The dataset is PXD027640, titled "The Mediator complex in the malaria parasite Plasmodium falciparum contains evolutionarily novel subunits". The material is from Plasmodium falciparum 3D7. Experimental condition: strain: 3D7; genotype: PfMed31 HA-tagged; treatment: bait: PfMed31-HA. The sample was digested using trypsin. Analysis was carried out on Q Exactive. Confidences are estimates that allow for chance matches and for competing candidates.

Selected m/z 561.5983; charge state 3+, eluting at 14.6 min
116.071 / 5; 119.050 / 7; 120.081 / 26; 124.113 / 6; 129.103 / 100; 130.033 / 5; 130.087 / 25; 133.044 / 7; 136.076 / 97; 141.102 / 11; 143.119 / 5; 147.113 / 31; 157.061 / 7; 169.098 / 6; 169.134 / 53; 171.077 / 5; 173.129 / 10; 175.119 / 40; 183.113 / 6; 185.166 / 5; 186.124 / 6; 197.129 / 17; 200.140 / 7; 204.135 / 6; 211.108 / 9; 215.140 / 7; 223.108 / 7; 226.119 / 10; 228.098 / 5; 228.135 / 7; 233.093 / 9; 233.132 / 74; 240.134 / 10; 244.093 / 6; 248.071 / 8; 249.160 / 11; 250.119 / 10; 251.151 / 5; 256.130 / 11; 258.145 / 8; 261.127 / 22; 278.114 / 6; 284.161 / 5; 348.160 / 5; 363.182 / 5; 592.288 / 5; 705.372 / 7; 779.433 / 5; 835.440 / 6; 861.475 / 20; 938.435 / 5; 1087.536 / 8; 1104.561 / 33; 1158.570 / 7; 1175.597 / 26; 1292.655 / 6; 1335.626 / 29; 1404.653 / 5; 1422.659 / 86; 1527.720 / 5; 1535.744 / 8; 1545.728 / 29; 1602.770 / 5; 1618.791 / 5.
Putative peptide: M[+15.9949]LSC[+57.0215]AGADRLQTGMR 0.99
Mods: oxidation on M1 and carbamidomethylation on C4
Molecular formula: C65H115N23O23S3
Calculated mass: 1681.7698 Da
Bonds covered: 10 of 14
Species: Plasmodium falciparum
Neutral mass: 1681.773 Da
Residues whose order the peaks leave open: G6-D8, Q11-T12, G13-M14
Explained peaks: immonium C(cam) (133.044), y1 (175.119), b2-CH4SO (197.129), a2 (233.132), internal GAD (244.093), b2 (261.127), b3-CH4SO (284.161), b3 (348.160), y3 (363.182), y5 (592.288), y6 (705.372), y7 (861.475), y10-NH3 (1087.536), y10 (1104.561), y11-NH3 (1158.570), y11 (1175.597), y12 (1335.626), y13-H2O (1404.653), y13 (1422.659), y14 (1535.744)